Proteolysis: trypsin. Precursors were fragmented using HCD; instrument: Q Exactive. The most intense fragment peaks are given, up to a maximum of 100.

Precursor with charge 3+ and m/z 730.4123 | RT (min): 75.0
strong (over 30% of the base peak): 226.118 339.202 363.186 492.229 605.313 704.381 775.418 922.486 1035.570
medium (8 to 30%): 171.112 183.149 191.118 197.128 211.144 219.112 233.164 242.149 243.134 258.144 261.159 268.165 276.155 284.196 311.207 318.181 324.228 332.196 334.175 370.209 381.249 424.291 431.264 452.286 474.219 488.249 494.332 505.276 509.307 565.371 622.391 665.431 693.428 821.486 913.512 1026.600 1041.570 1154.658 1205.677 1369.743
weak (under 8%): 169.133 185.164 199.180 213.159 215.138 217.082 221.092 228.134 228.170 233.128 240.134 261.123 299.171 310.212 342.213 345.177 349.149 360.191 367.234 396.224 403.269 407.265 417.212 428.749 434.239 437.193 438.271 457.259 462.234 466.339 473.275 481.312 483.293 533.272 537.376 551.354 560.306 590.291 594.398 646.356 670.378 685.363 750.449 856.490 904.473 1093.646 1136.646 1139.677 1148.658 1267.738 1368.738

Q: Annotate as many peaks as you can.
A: 276.155 y2; 363.186 y3; 492.229 y4; 605.313 y5; 704.381 y6; 775.418 y7; 922.486 y8; 1035.570 y9; 1148.658 y10; 1205.677 y11; 1368.738 y12; 226.118 b3; 339.202 b4; 452.286 b5; 509.307 b6; 622.391 b7; 693.428 b8; 750.449 b9; 821.486 b10; 1041.570 b12; 1154.658 b13; 1267.738 b14; 258.144 y2-H2O; 345.177 y3-H2O; 474.219 y4-H2O; 904.473 y8-H2O; 1136.646 b13-H2O; 311.207 a4; 424.291 a5; 481.312 a6; 594.398 a7; 665.431 a8; 171.112 int(LG); 183.149 int(PL-CO); 185.164 int(VL-CO); 191.118 int(FA-CO); 211.144 int(PL); 213.159 int(VL); 215.138 int(LE-CO); 217.082 int(ES); 219.112 int(FA); 221.092 int(YG); 233.164 int(LF-CO); 242.149 int(GLA); 243.134 int(LE); 261.159 int(LF); 284.196 int(LLG); 299.171 int(GLAG); 318.181 int(FAV); 324.228 int(PLL); 332.196 int(LFA); 334.175 int(YGL); 349.149 int(GAYG); 381.249 int(PLLG); 431.264 int(GLLF); 494.332 int(PLLGL); 565.371 int(PLLGLA); 1369.743 y12 13C

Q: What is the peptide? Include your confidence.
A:
1) GAPLLGLAGAYGLLFAVLESEK	99%

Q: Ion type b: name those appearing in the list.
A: b3, b4, b5, b6, b7, b8, b9, b10, b12, b13 and b14.